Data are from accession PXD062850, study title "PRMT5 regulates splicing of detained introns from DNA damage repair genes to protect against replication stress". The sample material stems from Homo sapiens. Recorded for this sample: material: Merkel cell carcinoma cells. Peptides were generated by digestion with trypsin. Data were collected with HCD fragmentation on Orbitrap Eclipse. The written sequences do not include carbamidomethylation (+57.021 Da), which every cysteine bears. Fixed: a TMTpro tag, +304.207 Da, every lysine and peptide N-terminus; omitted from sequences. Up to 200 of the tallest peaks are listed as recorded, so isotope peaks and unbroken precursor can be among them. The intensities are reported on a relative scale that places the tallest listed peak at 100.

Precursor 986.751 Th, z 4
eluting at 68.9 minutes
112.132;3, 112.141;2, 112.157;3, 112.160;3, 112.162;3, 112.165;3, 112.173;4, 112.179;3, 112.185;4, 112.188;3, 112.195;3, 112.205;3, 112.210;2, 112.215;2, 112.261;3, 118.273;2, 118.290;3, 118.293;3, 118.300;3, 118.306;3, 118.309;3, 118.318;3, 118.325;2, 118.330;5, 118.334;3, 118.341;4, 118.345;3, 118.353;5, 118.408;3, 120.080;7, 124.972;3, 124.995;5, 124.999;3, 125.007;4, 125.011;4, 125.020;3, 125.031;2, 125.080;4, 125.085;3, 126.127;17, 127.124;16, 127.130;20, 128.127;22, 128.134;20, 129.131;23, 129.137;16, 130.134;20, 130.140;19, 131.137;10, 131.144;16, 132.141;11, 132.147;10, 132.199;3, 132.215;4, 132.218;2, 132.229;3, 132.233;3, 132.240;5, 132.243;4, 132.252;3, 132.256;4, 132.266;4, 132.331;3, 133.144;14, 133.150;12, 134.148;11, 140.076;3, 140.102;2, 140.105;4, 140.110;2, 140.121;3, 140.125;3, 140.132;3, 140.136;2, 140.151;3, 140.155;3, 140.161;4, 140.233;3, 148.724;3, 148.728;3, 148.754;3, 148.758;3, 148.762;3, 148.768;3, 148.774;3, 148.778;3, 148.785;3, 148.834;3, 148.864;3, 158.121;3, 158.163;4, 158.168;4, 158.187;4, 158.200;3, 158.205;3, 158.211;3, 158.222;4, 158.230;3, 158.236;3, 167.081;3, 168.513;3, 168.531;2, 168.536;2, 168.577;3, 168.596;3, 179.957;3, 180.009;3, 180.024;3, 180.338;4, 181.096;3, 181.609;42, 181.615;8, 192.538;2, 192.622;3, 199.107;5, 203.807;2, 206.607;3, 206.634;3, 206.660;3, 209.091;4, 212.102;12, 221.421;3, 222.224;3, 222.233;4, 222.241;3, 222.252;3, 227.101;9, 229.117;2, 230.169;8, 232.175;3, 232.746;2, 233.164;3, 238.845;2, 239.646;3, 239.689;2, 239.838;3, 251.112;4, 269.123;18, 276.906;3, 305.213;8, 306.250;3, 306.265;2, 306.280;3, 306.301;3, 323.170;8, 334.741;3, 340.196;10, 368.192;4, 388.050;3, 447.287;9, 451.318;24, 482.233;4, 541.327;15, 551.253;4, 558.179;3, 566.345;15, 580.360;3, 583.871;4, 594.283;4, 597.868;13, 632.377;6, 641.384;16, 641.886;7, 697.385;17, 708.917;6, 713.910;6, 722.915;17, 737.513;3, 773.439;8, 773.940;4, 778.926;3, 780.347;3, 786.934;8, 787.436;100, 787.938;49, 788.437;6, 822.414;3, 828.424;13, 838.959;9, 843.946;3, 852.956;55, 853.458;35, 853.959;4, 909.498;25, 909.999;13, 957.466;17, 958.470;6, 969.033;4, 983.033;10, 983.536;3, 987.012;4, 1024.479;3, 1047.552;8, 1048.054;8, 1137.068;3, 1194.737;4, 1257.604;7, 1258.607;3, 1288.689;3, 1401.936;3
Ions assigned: 451.318 -> y1 +K, 566.345 -> y2 +D, 697.385 -> y3 +M, 828.424 -> y4 +M, 957.466 -> y5 +E, 1257.604 -> y8 +NSV, 737.513 -> b1 +K, 541.327 -> b4(2+) +TEN, 1194.737 -> b5 +I, 597.868 -> b5(2+), 641.384 -> b6(2+) +S, 722.915 -> b7(2+) +Y, 787.436 -> b8(2+) +E, 852.956 -> b9(2+) +M, 909.498 -> b10(2+) +L, 983.033 -> b11(2+) +F, 1047.552 -> b12(2+) +E, 632.377 -> b6-H2O(2+), 713.910 -> b7-H2O(2+), 778.926 -> b8-NH3(2+), 843.946 -> b9-H2O(2+), 199.107 -> internal EP-CO, 209.091 -> internal EP-H2O, 212.102 -> internal PN, 227.101 -> internal EP, 229.117 -> internal VE, 269.123 -> internal PNG, 368.192 -> internal PNGV, 482.233 -> internal PNGVN, 594.283 -> internal PEPNGV, 120.080 -> immonium F, 305.213 -> whole tag, 126.127 -> reporter ion, 127.124 -> reporter ion, 127.130 -> reporter ion, 128.127 -> reporter ion, 128.134 -> reporter ion, 129.131 -> reporter ion, 129.137 -> reporter ion, 130.134 -> reporter ion, 130.140 -> reporter ion, 131.137 -> reporter ion, 131.144 -> reporter ion, 132.141 -> reporter ion, 132.147 -> reporter ion, 133.144 -> reporter ion, 133.150 -> reporter ion, 134.148 -> reporter ion, 641.886 -> b6(2+) M+1, 787.938 -> b8(2+) M+1, 788.437 -> b8(2+) M+2, 853.458 -> b9(2+) M+1, 853.959 -> b9(2+) M+2, 909.999 -> b10(2+) M+1, 958.470 -> y5 M+1, 983.536 -> b11(2+) M+1, 1048.054 -> b12(2+) M+1, 1258.607 -> y8 M+1
What it could be: {"KTENISYEMLFEPEPNGVNSVEMMDK": 0.99}
Modified residues: only the fixed ones | Theoretical neutral mass: 3942.9875 Da | Cleavages seen: 16 of 25 | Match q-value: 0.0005